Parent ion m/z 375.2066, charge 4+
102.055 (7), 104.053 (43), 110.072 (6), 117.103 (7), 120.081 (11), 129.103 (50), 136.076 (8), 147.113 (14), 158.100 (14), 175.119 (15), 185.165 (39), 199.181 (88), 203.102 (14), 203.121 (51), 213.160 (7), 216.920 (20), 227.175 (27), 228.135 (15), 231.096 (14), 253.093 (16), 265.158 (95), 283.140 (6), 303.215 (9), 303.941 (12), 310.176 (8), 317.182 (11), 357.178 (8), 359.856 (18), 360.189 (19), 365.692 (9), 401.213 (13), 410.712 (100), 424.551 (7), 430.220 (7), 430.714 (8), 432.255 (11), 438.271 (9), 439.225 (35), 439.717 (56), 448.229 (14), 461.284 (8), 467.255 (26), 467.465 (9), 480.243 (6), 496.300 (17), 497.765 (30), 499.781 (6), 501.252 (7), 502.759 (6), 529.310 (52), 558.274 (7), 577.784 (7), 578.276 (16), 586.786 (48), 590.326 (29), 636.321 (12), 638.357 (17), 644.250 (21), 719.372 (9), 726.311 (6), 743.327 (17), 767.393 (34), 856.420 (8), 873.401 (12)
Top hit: ILVGNKNDDPERK
Match probability: 0.99
Other possibilities: nothing close
Modified residues: none; Formula: C63H108N20O22; Calculated mass: 1496.7947 Da; Intensity explained: 35%; Species: Mus musculus; Measured neutral mass: 1496.797 Da; Residues the ladder does not order: N7-D9
Matched peaks: y1 at 147.113 | y2 at 303.215 | y3 at 432.255 | y4 at 529.310 | y4++ at 265.158 | y7 at 873.401 | y8++ at 501.252 | y9++ at 558.274 | y10++ at 586.786 | y11++ at 636.321 | y11+++ at 424.551 | b2 at 227.175 | y1-H2O at 129.103 | y10-H2O++ at 577.784 | y10-NH3++ at 578.276 | a2 at 199.181 | Imm-E at 102.055

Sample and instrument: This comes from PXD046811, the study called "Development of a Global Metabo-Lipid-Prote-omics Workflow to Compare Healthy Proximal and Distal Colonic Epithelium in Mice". The sample material stems from Mus musculus. The sample: genotype: wild type; health: healthy. Proteins were subjected to digestion with trypsin. Acquisition details: instrument Q Exactive HF-X, fragmentation HCD.